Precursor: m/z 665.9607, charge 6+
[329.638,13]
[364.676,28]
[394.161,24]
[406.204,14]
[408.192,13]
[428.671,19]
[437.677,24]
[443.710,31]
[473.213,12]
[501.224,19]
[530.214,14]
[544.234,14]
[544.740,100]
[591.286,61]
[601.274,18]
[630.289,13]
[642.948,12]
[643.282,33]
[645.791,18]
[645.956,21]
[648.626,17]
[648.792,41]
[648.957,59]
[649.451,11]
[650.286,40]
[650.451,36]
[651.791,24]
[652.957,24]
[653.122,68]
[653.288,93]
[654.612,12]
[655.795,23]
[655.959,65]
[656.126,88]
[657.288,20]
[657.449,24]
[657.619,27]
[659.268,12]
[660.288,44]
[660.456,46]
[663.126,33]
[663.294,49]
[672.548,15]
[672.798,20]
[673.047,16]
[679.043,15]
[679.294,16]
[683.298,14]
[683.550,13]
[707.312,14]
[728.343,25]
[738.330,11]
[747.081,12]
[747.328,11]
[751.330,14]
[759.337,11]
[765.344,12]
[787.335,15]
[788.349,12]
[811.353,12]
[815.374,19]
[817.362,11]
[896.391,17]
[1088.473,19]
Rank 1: QGSHHEQSVDRSGHSGSHHSHTTSQGR(cit)SDASHGQSGSR (confidence 35%); alternatively another sequence or form (confidence 65%)
Labelled peaks:
329.638: b6-H2O 2+
364.676: y7 2+
394.161: b7-NH3 2+
406.204: y4
408.192: y8 2+
437.677: b8-NH3 2+
443.710: y9 2+
501.224: y10 2+
530.214: b5-NH3
544.234: b10-H2O 2+
544.740: y11 2+
591.286: y6
643.282: y13-NH3 2+
648.626: y19 3+
651.791: y13 2+
663.126: p-NH3 6+
663.294: p-NH3 6+ isotope
683.298: b19 3+
707.312: y14-NH3 2+
728.343: y7
759.337: y15 2+
815.374: y8
1088.473: y11

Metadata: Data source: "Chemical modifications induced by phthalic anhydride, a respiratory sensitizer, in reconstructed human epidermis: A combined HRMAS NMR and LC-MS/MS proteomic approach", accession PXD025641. The sample analysed here came from Homo sapiens. Conditions of this sample: material: reconstructed human epidermis. Digestion enzyme: trypsin. Note that the instrument was Q Exactive HF.